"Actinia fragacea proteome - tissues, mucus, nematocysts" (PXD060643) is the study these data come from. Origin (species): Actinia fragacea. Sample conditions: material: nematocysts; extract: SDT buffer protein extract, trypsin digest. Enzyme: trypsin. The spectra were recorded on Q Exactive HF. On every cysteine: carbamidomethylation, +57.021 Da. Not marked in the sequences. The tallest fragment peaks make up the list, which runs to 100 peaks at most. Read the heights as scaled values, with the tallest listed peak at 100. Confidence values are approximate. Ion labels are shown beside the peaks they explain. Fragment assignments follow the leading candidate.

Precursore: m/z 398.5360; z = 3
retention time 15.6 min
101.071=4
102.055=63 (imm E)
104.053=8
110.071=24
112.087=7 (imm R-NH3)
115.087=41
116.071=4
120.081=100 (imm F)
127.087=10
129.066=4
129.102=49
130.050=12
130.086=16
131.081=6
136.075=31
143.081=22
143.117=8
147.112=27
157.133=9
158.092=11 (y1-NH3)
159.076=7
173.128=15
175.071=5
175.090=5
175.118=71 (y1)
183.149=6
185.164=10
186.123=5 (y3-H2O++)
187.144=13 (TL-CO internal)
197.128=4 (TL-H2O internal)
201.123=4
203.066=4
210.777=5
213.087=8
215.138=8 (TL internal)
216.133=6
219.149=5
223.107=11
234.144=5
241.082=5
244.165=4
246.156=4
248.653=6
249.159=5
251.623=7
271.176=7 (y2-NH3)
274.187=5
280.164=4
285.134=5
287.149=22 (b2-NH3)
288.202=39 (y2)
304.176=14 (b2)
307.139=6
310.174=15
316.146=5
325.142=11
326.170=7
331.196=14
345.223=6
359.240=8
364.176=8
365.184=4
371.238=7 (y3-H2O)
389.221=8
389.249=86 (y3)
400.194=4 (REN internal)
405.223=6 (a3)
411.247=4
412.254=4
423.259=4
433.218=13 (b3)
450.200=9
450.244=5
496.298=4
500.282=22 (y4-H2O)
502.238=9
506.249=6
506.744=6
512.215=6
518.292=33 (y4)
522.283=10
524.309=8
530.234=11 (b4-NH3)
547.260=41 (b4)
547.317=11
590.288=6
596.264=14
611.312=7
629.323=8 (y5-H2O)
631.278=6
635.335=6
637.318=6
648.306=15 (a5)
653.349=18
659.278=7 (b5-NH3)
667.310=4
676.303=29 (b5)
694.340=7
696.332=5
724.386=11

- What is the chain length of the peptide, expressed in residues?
  Peptide length = 9 residues.

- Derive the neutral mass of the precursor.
  1192.586 Da, from (m/z − 1.00728) × 3.

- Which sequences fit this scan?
  FRENEETLR - 0.99

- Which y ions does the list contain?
  y1, y2, y3 and y4.

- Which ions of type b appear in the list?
  b2, b3, b4 and b5.

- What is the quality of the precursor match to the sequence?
  The m/z calculates to 398.5352, so the error is +2.1 ppm.

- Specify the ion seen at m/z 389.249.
  m/z 389.249 is assigned as y3, that is, the last 3 residues (TLR), charge 1+.